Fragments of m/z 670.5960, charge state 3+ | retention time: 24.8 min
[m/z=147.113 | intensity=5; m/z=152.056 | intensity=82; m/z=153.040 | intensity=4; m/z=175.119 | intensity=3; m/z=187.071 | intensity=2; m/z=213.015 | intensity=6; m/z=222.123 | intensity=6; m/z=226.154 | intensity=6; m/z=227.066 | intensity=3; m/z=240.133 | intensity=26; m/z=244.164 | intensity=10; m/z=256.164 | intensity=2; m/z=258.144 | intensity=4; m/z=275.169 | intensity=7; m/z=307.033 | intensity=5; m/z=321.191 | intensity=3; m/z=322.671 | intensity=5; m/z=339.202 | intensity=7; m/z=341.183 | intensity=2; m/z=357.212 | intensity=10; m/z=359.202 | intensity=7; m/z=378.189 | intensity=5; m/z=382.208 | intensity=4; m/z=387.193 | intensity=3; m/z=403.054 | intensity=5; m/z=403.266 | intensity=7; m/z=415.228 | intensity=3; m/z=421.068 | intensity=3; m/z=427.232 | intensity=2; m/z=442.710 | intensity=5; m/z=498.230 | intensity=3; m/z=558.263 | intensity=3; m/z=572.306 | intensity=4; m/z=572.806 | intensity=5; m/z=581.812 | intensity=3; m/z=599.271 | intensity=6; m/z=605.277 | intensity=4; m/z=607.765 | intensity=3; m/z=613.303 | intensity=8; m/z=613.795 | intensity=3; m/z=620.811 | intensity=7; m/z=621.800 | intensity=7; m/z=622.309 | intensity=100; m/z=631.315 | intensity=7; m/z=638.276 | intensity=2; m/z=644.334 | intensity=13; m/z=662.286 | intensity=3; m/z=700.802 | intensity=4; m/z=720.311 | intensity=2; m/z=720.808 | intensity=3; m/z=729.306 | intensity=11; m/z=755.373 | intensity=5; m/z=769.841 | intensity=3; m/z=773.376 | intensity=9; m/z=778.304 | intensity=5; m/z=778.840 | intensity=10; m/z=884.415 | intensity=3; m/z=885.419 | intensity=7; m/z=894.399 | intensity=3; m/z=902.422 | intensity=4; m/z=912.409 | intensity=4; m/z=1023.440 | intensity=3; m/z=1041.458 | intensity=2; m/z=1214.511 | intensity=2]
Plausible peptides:
1. EKVGGEGGS(ph)EEEGS(ph)DKGAK	90%
Molecular formula: C73H122N22O40P2; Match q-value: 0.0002; Precursor neutral mass: 2008.766 Da; Order taken from the database: E1-K2, G4-D15, G17-A18
Assigned peaks: 240.133: b2-H2O, 644.334: y7-H3PO4, 357.212: b3, 773.376: y8-H3PO4, 339.202: b3-H2O, 275.169: y3, 403.266: y4, 147.113: y1, 322.671: y7-H3PO4^2+, 778.304: y16-H3PO4^2+, 912.409: b10-H3PO4, 902.422: y9-H3PO4, 258.144: b2, 387.193: y8-H3PO4^2+, 1041.458: b11-H3PO4

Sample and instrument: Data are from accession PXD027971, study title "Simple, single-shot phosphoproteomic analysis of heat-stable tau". The study's record names Macaca mulatta and Rattus norvegicus. Sample conditions: material: dorsolateral prefrontal cortex; time: 28.6 years of age; age group: aged; extract: heat-stable fraction, TiO2 phosphopeptide enrichment. Enzyme: trypsin. MS used: Q Exactive.